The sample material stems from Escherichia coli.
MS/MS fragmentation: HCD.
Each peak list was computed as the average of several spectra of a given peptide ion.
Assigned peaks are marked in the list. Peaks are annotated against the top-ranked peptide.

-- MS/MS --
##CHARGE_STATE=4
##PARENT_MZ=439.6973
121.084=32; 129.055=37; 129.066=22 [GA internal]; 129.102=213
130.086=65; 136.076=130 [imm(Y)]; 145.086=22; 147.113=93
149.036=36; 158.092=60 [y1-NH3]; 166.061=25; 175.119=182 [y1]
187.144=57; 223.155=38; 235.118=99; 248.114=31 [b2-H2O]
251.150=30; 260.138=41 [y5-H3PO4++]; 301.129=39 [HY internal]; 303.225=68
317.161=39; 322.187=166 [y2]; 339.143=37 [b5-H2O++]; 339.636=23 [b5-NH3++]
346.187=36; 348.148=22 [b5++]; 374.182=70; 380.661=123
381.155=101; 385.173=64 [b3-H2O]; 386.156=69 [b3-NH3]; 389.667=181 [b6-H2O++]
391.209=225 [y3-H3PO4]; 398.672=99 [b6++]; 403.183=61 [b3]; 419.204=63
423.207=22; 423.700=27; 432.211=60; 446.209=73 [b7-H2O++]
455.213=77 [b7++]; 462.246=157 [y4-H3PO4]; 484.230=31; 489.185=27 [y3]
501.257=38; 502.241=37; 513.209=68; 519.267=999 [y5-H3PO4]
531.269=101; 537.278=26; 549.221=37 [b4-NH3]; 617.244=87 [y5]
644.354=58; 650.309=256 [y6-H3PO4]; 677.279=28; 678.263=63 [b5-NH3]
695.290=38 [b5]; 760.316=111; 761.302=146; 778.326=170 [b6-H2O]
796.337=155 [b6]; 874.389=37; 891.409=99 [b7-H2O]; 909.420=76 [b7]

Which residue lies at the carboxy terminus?
The residue is arginine (R).

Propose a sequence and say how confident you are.
QHHYETIVMGAS[Phospho]FR [99%]

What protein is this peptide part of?
Transaldolase A (talA, P0A867), residues 214 to 227.

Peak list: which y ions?
y1, y2, y3 and y5.